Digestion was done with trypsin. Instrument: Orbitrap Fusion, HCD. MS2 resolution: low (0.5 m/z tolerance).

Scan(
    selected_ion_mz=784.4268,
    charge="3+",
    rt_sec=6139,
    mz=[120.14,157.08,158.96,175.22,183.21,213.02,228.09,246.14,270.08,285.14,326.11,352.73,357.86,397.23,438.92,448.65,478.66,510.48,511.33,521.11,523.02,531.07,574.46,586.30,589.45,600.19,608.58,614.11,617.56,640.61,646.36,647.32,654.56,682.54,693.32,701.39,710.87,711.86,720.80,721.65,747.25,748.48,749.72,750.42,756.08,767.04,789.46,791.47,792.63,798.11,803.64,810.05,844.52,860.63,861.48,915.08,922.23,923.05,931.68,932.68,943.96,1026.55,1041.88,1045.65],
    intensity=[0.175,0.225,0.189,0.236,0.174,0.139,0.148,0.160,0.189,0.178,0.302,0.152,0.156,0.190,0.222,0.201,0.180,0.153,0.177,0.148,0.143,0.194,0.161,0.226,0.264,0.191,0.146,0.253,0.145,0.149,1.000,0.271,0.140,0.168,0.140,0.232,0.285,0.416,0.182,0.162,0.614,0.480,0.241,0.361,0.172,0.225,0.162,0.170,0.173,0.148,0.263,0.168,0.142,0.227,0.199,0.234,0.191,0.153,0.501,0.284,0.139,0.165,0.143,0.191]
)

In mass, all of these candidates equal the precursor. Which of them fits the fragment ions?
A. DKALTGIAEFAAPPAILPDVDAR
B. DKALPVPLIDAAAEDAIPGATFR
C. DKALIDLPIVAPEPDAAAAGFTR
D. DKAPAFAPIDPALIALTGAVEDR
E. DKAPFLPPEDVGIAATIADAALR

Select D (DKAPAFAPIDPALIALTGAVEDR). Match counts for b and y ions: 5 for A, 3 for B, 3 for C, 14 for D and 2 for E.

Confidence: confident
Fragment assignments: F immonium 120.14 | y(1) 175.22 | y(10)++ 523.02 | y(5) 589.45 | y(6) 646.36 | y(6) iso1 647.32 | b(13)++ or y(13)-H2O++ 654.56 | b(7) 701.39 | b(14)++ 710.87 | y(7) 747.25 | y(8) 860.63 | y(9) 931.68 | y(9) iso1 932.68 | b(10) 1026.55